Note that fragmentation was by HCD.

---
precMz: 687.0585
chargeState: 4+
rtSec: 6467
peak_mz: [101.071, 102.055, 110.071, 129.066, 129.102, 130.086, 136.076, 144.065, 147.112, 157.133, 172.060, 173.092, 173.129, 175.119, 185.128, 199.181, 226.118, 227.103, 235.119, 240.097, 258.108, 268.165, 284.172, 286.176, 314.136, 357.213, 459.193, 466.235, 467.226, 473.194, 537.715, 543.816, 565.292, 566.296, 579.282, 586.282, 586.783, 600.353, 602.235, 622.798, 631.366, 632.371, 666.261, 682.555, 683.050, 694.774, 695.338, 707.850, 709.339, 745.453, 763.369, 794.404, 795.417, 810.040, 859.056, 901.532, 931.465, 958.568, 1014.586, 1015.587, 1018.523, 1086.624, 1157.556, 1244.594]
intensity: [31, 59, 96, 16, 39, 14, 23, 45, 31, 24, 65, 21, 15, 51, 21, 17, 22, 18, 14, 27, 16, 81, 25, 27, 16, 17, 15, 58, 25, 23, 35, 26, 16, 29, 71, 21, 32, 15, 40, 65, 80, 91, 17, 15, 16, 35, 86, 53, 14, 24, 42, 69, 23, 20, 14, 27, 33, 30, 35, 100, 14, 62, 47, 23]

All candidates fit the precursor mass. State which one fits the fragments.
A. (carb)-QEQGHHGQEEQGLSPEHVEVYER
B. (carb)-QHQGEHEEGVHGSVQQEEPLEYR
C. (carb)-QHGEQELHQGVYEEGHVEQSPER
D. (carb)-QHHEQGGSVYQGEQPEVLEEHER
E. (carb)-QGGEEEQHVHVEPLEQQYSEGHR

Answer: A
Match counts for b and y ions: 17 for A, 2 for B, 1 for C, 1 for D and 1 for E.

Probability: 0.99
Peak assignments: 101.071 Imm-Q, 102.055 Imm-E, 110.071 Imm-H, 136.076 Imm-Y, 175.119 y1, 227.103 int(PE), 240.097 int(EQ-H2O), 258.108 int(EQ), 314.136 int(SPE), 466.235 y7++, 467.226 y3, 473.194 b8++, 537.715 b9++, 566.296 y4, 579.282 y9++, 602.235 b10++, 622.798 y10++, 666.261 b11++, 682.555 precursor-H2O++++, 694.774 b12++, 695.338 y5, 707.850 y12++, 763.369 y13-NH3++, 794.404 y6, 931.465 y7, 1157.556 y9, 1244.594 y10